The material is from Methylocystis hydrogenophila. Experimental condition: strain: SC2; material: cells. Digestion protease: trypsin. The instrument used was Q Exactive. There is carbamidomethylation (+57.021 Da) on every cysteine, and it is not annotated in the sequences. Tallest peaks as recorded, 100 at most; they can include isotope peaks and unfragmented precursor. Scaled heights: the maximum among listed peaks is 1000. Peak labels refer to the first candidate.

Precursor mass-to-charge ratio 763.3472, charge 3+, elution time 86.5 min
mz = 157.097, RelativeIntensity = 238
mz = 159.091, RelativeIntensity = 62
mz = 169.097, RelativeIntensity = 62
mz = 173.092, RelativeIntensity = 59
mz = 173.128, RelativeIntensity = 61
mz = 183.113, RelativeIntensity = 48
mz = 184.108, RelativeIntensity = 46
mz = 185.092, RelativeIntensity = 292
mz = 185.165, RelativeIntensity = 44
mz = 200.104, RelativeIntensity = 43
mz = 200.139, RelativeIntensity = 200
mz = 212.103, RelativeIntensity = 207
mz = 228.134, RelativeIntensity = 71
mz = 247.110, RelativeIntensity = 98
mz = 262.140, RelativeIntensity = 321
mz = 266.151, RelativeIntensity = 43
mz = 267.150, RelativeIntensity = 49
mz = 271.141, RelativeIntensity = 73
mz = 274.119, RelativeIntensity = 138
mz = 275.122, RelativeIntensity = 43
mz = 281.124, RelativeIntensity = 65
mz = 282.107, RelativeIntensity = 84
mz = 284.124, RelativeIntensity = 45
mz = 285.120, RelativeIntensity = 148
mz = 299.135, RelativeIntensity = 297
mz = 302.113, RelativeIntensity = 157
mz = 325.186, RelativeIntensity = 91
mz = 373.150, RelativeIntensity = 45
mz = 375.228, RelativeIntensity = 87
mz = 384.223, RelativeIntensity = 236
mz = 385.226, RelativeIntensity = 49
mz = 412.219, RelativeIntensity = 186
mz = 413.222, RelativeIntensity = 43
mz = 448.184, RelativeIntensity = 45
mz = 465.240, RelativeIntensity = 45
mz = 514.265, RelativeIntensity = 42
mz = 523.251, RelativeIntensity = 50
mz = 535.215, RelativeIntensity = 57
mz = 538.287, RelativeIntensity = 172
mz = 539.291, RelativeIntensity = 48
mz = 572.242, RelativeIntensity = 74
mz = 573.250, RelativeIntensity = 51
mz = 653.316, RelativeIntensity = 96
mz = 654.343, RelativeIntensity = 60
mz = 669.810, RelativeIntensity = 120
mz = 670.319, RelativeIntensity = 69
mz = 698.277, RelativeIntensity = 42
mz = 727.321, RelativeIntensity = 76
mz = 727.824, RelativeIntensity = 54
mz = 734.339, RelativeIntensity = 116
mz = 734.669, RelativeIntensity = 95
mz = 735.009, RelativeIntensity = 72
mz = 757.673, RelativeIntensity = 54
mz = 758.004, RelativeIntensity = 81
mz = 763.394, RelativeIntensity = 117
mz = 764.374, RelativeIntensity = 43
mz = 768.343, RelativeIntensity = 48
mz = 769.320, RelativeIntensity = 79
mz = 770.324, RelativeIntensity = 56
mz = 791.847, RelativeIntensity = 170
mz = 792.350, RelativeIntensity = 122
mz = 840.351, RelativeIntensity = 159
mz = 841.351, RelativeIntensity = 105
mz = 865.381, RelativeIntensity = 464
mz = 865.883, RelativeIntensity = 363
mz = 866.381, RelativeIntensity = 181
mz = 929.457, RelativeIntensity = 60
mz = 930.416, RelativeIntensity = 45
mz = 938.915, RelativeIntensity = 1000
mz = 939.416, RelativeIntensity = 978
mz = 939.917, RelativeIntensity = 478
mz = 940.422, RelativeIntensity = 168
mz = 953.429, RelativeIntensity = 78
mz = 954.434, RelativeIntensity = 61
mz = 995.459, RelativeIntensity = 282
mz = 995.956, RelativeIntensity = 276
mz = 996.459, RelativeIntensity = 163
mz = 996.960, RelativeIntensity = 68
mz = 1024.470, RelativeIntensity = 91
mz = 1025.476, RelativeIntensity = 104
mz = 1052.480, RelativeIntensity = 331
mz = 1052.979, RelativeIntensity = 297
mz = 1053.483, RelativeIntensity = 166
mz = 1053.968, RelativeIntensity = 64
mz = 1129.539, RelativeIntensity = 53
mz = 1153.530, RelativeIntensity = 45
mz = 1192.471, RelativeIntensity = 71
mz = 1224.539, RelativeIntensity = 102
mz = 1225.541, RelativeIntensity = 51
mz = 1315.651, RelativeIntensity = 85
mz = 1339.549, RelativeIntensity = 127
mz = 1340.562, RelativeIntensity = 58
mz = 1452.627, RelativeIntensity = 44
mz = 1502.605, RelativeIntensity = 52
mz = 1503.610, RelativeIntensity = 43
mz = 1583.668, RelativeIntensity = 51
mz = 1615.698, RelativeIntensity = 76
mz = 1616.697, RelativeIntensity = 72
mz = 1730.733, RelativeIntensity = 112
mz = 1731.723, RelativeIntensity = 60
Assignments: 938.92 y15^2, 939.42 y15^2+i, 939.92 y15^2+2i, 865.38 y14^2, 865.88 y14^2+i, 1052.48 y17^2, 262.14 y2, 1052.98 y17^2+i, 299.14 b3, 185.09 b2, 995.46 y16^2, 995.96 y16^2+i, 157.10 a2, 384.22 a4, 212.10 internal PN, 200.14 internal NI-CO, 412.22 b4, 866.38 y14^2+2i, 538.29 y4, 791.85 y13^2, 940.42 y15^2+3i, 1053.48 y17^2+2i, 996.46 y16^2+2i, 792.35 y13^2+i, 669.81 y11^2, 734.34 y18^3, 653.32 y5, 734.67 y18^3+i, 325.19 internal PNI, 375.23 y3, 282.11 b3-NH3, 758.00 p-NH3^3+i, 727.32 y12^2, 271.14 a3, 735.01 y18^3+2i, 228.13 internal NI, 996.96 y16^2+3i, 281.12 b3-H2O, 727.82 y12^2+i, 757.67 p-NH3^3, 385.23 a4+i, 539.29 y4+i, 768.34 y6, 184.11 internal PN-CO, 413.22 b4+i
Sequence: SPNIFFEDVAREDDDYLDK
Estimated confidence: near certain
PTMs: none | Elemental formula: C101H146N24O37 | Explained intensity: 70% | Backbone bonds with an ion: 13 of 18 | Order not shown by the fragments: V9-D13, D18-K19